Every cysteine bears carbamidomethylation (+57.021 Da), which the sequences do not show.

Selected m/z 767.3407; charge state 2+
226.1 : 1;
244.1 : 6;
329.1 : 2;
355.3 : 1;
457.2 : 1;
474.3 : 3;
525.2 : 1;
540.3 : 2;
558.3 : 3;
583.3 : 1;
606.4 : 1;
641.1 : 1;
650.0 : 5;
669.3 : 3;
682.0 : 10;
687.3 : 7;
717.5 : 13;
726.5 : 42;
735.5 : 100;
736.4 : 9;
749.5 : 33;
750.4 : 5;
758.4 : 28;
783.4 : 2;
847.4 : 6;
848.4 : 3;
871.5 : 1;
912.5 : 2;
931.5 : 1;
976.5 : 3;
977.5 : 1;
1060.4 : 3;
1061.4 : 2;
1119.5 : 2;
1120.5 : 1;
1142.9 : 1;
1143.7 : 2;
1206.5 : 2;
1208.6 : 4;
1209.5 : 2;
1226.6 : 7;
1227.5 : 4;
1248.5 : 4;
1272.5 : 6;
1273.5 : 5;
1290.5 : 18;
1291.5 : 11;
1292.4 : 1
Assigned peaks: 244.1: y_2 | 474.3: y_4 | 847.4: y_7 | 976.5: y_8 | 682.0: y_11++ | 558.3: b_4 | 687.3: b_5 | 931.5: b_7 | 1060.4: b_8 | 1290.5: b_10 | 540.3: b_4-H2O | 669.3: b_5-H2O | 1272.5: b_10-H2O | 758.4: parent-H2O++ | 848.4: y_7 iso1 | 977.5: y_8 iso1 | 1061.4: b_8 iso1 | 1291.5: b_10 iso1
Best hit: [Acetyl]-ERTEEPM[Oxidation]ETEPK
Confidence: 80%
Not ruled out: something else [20%]

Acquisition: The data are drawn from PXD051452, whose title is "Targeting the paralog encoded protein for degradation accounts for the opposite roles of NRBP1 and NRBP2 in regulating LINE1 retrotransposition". Origin (species): Homo sapiens. The peptides result from digestion with trypsin. Low-resolution MS/MS; allow 0.5 m/z on fragment masses.